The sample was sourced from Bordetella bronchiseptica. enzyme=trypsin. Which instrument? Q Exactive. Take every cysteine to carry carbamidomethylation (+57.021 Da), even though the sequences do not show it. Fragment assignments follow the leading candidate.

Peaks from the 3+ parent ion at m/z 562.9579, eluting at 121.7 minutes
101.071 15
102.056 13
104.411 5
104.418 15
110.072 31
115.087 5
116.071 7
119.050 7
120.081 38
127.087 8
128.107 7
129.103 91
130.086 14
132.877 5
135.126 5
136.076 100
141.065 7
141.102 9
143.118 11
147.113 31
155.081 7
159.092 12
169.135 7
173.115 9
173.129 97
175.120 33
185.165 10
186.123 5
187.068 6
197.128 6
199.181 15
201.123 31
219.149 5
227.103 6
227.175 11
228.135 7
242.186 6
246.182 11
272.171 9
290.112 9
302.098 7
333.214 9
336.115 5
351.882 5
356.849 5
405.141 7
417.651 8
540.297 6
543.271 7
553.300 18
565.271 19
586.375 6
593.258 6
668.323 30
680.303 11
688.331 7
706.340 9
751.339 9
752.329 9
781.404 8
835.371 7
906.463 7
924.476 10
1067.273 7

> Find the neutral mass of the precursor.
From (m/z − 1.00728) × 3 we get 1685.852 Da.

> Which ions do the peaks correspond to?
imm E 102.056, y1-H2O+ 129.103, y1-NH3+ 130.086, imm Y 136.076, y1+ 147.113, a2+ 173.129, b2+ 201.123, y2+ 246.182, int(DEG) 302.098, y3+ 333.214, b5-NH3+ 540.297, y5+ 553.300, y6+ 668.323, y7+ 781.404, b8+ 906.463

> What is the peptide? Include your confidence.
TVLKDEGYIDGYSVK
Confidence: 0.99

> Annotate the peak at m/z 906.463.
m/z 906.463 is labelled b8+, which refers to the first 8 residues (TVLKDEGY), charge 1+.

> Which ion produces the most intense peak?
The peak at m/z 136.076 is assigned to imm Y, which represents the immonium ion of tyrosine.